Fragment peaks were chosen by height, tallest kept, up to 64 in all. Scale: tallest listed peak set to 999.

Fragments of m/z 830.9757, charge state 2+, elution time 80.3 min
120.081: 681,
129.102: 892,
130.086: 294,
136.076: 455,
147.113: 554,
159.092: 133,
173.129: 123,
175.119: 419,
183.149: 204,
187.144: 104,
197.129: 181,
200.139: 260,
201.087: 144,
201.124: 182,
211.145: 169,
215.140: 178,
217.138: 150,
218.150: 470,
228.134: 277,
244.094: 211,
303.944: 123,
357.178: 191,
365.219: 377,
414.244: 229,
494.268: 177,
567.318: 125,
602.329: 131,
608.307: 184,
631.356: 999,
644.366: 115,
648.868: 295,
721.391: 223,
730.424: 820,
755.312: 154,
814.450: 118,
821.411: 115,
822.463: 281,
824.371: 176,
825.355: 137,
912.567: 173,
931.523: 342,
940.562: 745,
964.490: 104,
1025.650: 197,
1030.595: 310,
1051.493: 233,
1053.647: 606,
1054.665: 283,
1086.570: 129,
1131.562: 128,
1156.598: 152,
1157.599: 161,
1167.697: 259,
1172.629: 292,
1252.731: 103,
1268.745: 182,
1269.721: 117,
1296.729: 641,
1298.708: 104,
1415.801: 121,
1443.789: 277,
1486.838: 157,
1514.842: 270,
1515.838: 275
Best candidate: RLVFDVPILNEFAK (99%)
Modifications: none
Theoretical neutral mass: 1659.9348 Da
Share of listed intensity explained: 74%
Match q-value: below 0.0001
Measured neutral mass: 1659.937 Da
Ions assigned:
m/z 120.081: immonium F
m/z 129.102: y1-H2O
m/z 130.086: y1-NH3
m/z 147.113: y1
m/z 183.149: internal PI-CO
m/z 197.129: internal VP
m/z 200.139: y2-H2O
m/z 201.124: y2-NH3
m/z 211.145: internal PI
m/z 218.150: y2
m/z 228.134: internal LN
m/z 244.094: internal NE
m/z 357.178: internal LNE
m/z 365.219: y3
m/z 414.244: b7^2
m/z 494.268: y4
m/z 567.318: internal PILNE
m/z 608.307: y5
m/z 631.356: b5
m/z 648.868: b11^2
m/z 721.391: y6
m/z 730.424: b6
m/z 822.463: prec-NH3^2
m/z 912.567: a8
m/z 931.523: y8
m/z 940.562: b8
m/z 1025.650: a9
m/z 1030.595: y9
m/z 1053.647: b9
m/z 1167.697: b10
m/z 1268.745: a11
m/z 1296.729: b11
m/z 1415.801: a12
m/z 1443.789: b12
m/z 1486.838: y13-H2O
m/z 1514.842: b13
m/z 1515.838: b13 iso1

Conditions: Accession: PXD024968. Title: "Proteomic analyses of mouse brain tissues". Taxon: Mus musculus. Digestion enzyme: trypsin. The peptide ions were fragmented by HCD; the mass spectrometer was Q Exactive HF.